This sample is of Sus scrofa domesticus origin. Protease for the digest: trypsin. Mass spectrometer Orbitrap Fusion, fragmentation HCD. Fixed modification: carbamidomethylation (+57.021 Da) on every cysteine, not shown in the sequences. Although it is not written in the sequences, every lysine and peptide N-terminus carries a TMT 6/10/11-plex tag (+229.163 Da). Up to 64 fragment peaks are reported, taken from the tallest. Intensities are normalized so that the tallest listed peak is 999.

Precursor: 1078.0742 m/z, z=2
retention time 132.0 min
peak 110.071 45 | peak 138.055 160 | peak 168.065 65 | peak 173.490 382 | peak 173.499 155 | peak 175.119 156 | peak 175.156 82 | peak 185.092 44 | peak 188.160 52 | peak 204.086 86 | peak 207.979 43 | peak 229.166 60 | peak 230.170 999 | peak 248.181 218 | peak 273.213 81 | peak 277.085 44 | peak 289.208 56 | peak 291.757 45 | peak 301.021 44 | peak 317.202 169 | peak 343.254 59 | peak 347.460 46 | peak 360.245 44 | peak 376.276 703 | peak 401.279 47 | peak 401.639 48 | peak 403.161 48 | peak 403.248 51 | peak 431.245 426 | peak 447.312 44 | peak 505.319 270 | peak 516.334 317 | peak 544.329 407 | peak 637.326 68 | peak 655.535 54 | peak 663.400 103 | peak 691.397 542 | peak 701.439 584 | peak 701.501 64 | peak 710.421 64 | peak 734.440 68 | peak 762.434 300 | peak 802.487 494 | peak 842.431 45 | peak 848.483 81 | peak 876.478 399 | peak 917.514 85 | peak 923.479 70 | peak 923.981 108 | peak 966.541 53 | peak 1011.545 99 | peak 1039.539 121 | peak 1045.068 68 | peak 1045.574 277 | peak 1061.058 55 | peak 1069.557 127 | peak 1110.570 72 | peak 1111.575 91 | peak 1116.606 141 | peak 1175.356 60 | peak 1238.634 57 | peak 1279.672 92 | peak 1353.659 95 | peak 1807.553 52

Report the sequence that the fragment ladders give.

Precursor: m/z 1078.0742; charge: 2+; neutral mass: 2154.134 Da.

The y-ion series, read from the C-terminus, with a start of 19.018 (water plus a proton):
y1 376.276: +357.258 = K(+229.16)
y2 505.319: +129.043 = E
y4 701.439: +196.120 = tentatively P + V, order unknown
y5 802.487: +101.048 = T
y6 917.514: +115.027 = D
y(n) 1045.574: +128.060 = tentatively Q, or A + G, order unknown
y(n) 1116.606: +71.032 = A
y(n) 1279.672: +163.066 = Y
Last y -> MH+ (whole peptide): 875.47 = unidentified residues

The b ladder begins at 1.007 (a proton) and is read from the N-terminus:
b1 317.202: +316.195 = S with the terminal +229.16
b2 431.245: +114.043 = N
b3 544.329: +113.084 = L/I
b4 691.397: +147.068 = F
b5 762.434: +71.037 = A
b6 876.478: +114.044 = N
b7 1039.539: +163.061 = Y
b8 1110.570: +71.031 = A
b(n) 1238.634: +128.064 = tentatively Q, or A + G, order unknown
b(n) 1353.659: +115.025 = D

These singly charged ions give only part of the sequence: SNLFANYA[128.064 Da]DT[196.120 Da]EK. Any L could be I.

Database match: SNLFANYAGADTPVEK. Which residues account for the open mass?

128.064 = GA (calculated 128.059)
196.120 = PV (calculated 196.121)
Calculated mass 2154.136 Da; observed 2154.134 Da.

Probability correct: 99%
Ion assignments:
mz,ion
230.17,tag ion
289.21,a1
317.20,b1
376.28,y1
403.25,a2
431.25,b2
505.32,y2
516.33,a3
544.33,b3
663.40,a4
691.40,b4
701.44,y4
734.44,a5
762.43,b5
802.49,y5
848.48,a6
876.48,b6
917.51,y6
1011.55,a7
1039.54,b7
1045.57,y8
1069.56,precursor-17^2
1110.57,b8
1111.58,b8 M+1
1116.61,y9
1238.63,b10
1279.67,y10
1353.66,b11